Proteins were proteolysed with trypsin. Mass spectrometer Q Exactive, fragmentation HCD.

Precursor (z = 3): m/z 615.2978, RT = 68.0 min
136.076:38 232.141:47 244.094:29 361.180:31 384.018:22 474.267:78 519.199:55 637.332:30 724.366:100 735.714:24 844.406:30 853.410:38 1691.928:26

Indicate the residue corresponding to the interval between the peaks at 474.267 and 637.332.
Gap: 163.065 | Match: tyrosine (Y) | Residue mass: 163.063

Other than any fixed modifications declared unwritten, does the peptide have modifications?
No, none to report.

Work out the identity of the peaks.
232.14 y2, 361.18 y3, 474.27 y4, 637.33 y5, 724.37 y6, 853.41 y7, 244.09 b2, 844.41 b7, 136.08 immonium Y

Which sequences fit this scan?
DQTEKELFESYIEGR
Certainty: almost certain, 99%

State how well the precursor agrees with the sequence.
With a calculated m/z of 615.2951, the error comes to +4.3 ppm.

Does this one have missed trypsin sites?
Cleavage was missed after K5, for a total of 1.

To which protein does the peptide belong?
Prothrombin (F2, P00735, Bos taurus), residues 352 to 366.

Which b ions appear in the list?
b2 and b7.